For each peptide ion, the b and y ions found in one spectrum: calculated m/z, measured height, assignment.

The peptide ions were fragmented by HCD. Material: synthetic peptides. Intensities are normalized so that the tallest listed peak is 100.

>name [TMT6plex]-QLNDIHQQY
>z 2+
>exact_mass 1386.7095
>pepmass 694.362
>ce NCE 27
182.081/6 (y1)
310.140/5 (y2)
358.229/5 (b1)
438.198/9 (y3)
471.313/4 (b2)
475.766/39 (b6++)
539.796/81 (b7++)
575.257/19 (y4)
585.356/3 (b3)
603.825/76 (b8++)
688.341/24 (y5)
700.383/100 (b4)
813.467/62 (b5)
950.526/46 (b6)
1030.495/2 (y8)
1078.584/10 (b7)

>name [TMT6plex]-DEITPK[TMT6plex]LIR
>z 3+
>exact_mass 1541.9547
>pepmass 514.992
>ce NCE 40
175.119/100 (y1)
288.203/7 (y2)
345.197/74 (b1)
401.287/6 (y3)
428.303/10 (y5++)
474.240/24 (b2)
478.826/3 (y6++)
535.368/8 (y7++)
571.845/30 (b6++)
587.324/15 (b3)
599.890/18 (y8++)
684.929/17 (b8++)
688.371/10 (b4)
855.598/6 (y5)

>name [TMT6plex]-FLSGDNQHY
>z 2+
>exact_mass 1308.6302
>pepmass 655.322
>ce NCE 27
182.081/3 (y1)
319.140/33 (y2)
377.239/5 (b1)
447.199/2 (y3)
490.323/9 (b2)
561.242/5 (y4)
564.785/29 (b8++)
577.355/8 (b3)
634.376/4 (b4)
749.403/37 (b5)
820.322/3 (y7)
863.446/27 (b6)
933.406/3 (y8)
991.505/100 (b7)

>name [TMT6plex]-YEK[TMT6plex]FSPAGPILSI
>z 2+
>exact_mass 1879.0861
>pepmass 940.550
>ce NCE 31
219.134/3 (y2)
332.218/2 (y3)
393.234/2 (b1)
522.276/3 (b2)
542.355/5 (y5)
599.376/3 (y6)
641.366/17 (b7++)
669.877/34 (b8++)
718.403/16 (b9++)
767.466/7 (y8)
774.945/100 (b10++)
831.487/74 (b11++)
854.498/1 (y9)
875.003/27 (b12++)
879.534/2 (b3)
1026.602/3 (b4)
1113.635/8 (b5)
1281.724/5 (b7)
1338.746/4 (b8)

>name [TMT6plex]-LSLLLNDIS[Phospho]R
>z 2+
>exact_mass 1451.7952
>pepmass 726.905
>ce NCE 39
175.119/25 (y1)
343.254/80 (b1)
430.286/57 (b2)
543.370/78 (b3)
656.454/100 (b4)
769.539/39 (b5)
883.581/20 (b6)
998.608/95 (b7)
1111.692/5 (b8)

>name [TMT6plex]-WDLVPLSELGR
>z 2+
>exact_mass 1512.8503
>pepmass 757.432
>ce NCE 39
175.119/46 (y1)
232.140/11 (y2)
345.224/53 (y3)
416.250/27 (b1)
474.267/4 (y4)
531.276/100 (b2)
561.299/6 (y5)
644.361/55 (b3)
674.383/2 (y6)
743.429/74 (b4)
771.436/51 (y7)
840.482/2 (b5)
870.504/11 (y8)
953.566/4 (b6)
983.588/32 (y9)
1040.598/2 (b7)
1098.615/16 (y10)
1169.640/4 (b8)
1339.746/2 (b10)